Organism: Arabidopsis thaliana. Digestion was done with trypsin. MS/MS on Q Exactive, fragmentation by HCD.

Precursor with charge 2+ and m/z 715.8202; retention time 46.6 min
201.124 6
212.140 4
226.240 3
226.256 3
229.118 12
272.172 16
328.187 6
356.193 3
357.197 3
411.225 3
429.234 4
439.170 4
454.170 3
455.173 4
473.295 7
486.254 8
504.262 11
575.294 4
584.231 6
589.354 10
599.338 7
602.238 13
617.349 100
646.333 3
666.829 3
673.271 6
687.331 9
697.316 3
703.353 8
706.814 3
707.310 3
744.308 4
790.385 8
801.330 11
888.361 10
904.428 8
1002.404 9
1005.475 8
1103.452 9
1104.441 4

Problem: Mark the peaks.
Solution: a2 (201.124), b2 (229.118), y2 (272.172), b3 (328.187), b4-H2O (411.225), b4 (429.234), y3 (439.170), y4-H3PO4 (504.262), y5-H3PO4 (575.294), y4 (602.238), y6-H3PO4 (646.333), parent-H3PO4 2+ (666.829), y5 (673.271), b7 (687.331), y7-H3PO4 (703.353), parent-H2O 2+ (706.814), parent-NH3 2+ (707.310), y6 (744.308), y8-H3PO4 (790.385), y7 (801.330), y8 (888.361), y9-H3PO4 (904.428), y9 (1002.404), y10-H3PO4 (1005.475), y10 (1103.452)

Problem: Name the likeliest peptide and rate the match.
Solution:
#1 LDVTNSGAAYS[+79.9663]PR (99%)

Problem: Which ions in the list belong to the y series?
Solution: y2, y3, y4, y5, y6, y7, y8, y9 and y10.

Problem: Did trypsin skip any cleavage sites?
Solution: None were missed.

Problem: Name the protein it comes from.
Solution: Protein IQ-DOMAIN 3 (IQD3, Q9FT53), residues 38 to 50 (shared; other genes: 2).

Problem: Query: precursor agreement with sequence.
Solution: The error is +1.4 ppm relative to the theoretical m/z of 715.8192.